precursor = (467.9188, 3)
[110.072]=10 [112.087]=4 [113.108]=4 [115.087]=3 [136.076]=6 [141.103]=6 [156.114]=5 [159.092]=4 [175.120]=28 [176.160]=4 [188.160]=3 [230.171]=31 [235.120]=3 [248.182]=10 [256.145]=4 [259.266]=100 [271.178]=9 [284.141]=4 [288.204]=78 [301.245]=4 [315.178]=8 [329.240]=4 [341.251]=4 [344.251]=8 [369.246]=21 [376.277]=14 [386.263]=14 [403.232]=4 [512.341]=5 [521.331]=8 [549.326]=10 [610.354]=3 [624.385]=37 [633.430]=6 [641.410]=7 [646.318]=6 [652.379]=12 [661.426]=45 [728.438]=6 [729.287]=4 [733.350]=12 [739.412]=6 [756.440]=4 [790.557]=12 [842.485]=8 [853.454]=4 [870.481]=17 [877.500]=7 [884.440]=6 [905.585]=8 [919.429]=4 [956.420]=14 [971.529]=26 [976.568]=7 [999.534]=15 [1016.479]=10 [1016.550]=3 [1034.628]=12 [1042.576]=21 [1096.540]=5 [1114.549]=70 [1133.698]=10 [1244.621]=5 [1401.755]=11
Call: [TMT6plex]-RPWSNEDLR [0.99]
Modifications: a TMT 6/10/11-plex tag on the N-terminus
Share of listed intensity explained: 40%
Neutral mass: 1400.735 Da
Residues whose order the peaks leave open: none
Annotation:
[110.072]=10[unassigned] [112.087]=4[imm(R-17)] [113.108]=4[unassigned] [115.087]=3[unassigned] [136.076]=6[unassigned] [141.103]=6[unassigned] [156.114]=5[unassigned] [159.092]=4[imm(W)] [175.120]=28[y(1)] [176.160]=4[unassigned] [188.160]=3[unassigned] [230.171]=31[tag ion] [235.120]=3[unassigned] [248.182]=10[unassigned] [256.145]=4[unassigned] [259.266]=100[unassigned] [271.178]=9[y(2)-17] [284.141]=4[unassigned] [288.204]=78[y(2)] [301.245]=4[unassigned] [315.178]=8[unassigned] [329.240]=4[unassigned] [341.251]=4[unassigned] [344.251]=8[unassigned] [369.246]=21[unassigned] [376.277]=14[unassigned] [386.263]=14[unassigned] [403.232]=4[y(3)] [512.341]=5[unassigned] [521.331]=8[unassigned] [549.326]=10[unassigned] [610.354]=3[unassigned] [624.385]=37[unassigned] [633.430]=6[unassigned] [641.410]=7[a(3)] [646.318]=6[y(5)] [652.379]=12[b(3)-17] [661.426]=45[unassigned] [728.438]=6[unassigned] [729.287]=4[int(PWSNED)] [733.350]=12[y(6)] [739.412]=6[b(4)-17] [756.440]=4[b(4)] [790.557]=12[unassigned] [842.485]=8[a(5)] [853.454]=4[b(5)-17] [870.481]=17[b(5)] [877.500]=7[unassigned] [884.440]=6[unassigned] [905.585]=8[unassigned] [919.429]=4[y(7)] [956.420]=14[unassigned] [971.529]=26[unassigned] [976.568]=7[unassigned] [999.534]=15[unassigned] [1016.479]=10[y(8)] [1016.550]=3[unassigned] [1034.628]=12[unassigned] [1042.576]=21[unassigned] [1096.540]=5[b(7)-18] [1114.549]=70[b(7)] [1133.698]=10[unassigned] [1244.621]=5[unassigned] [1401.755]=11[p]

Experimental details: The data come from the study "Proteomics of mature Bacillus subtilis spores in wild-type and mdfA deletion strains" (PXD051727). In terms of species, the sample is from Bacillus subtilis PY79. Conditions of this sample: strain: PY79; material: mature spores; extract: high pH reversed-phase peptide fraction; fraction: 4. The sample was digested using trypsin. The mass spectrometer was Orbitrap Fusion.